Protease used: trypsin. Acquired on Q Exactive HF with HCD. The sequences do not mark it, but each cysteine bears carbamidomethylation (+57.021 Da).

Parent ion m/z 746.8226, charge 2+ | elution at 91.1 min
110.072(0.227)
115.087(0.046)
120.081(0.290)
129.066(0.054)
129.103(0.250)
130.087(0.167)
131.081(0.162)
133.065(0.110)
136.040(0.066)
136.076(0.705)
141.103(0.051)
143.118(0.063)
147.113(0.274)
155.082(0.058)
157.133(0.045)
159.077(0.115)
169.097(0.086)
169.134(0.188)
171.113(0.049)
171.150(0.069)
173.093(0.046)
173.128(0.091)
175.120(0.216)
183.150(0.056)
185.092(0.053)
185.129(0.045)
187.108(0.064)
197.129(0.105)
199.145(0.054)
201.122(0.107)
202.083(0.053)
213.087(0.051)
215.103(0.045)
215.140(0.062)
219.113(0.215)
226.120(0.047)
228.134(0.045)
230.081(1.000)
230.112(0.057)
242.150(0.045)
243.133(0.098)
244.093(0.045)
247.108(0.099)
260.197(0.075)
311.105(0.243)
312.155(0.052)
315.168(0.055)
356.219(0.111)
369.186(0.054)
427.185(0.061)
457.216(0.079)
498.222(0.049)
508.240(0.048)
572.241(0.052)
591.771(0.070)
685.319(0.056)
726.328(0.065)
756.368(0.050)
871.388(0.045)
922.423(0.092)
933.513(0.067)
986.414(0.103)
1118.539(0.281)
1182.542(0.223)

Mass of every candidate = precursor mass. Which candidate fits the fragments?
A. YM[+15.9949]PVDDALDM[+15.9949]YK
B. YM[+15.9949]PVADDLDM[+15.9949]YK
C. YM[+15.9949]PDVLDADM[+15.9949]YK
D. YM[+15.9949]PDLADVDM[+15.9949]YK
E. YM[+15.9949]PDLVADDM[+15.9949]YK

Option: A; peptide: YM[+15.9949]PVDDALDM[+15.9949]YK.

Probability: 99%
What each peak is: 129.103 y1-H2O | 130.087 y1-NH3 | 136.076 Y immonium | 147.113 y1 | 247.108 b2-CH4SO | 311.105 b2 | 312.155 int. PVD | 427.185 y7-H2O^2 | 457.216 y3 | 498.222 int. PVDDA | 508.240 y4-CH4SO | 572.241 y4 | 591.771 y10^2 | 685.319 y5 | 756.368 y6 | 871.388 y7 | 986.414 y8 | 1118.539 y10-CH4SO | 1182.542 y10